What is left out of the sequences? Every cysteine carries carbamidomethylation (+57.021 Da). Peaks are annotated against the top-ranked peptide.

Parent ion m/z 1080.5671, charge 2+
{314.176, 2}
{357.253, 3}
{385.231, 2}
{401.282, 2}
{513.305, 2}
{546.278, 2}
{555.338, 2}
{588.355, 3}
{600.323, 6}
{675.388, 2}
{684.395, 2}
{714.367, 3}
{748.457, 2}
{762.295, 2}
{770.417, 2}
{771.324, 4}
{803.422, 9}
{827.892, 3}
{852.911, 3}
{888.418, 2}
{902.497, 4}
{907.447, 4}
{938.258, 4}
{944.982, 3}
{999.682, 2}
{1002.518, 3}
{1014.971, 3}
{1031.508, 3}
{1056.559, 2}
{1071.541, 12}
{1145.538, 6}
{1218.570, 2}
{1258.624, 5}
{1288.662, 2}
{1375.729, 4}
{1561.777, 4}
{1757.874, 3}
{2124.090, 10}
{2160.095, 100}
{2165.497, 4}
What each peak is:
401.282: y3
803.422: y7
902.497: y8
1288.662: y12
1375.729: y13
852.911: y18 2+
944.982: y20 2+
513.305: b6
714.367: b9
1145.538: b14
1258.624: b15
1757.874: y19-H2O
1071.541: parent-H2O 2+
2160.095: parent
Interpretation: TGLIAGSGGASSADIVESADILR, fairly confident, 90%
PTMs: none | Chemical formula: C90H154N26O35 | Theoretical neutral mass: 2159.1070 Da | Share of listed intensity explained: 67% | Bond coverage: 10 of 22 | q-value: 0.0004 | Stretches of unproven order: T1-L3, I4-A5, S7-G9, S12-D14, E17-D20, I21-R23

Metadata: Cleavage enzyme: trypsin. Instrument: timsTOF Pro.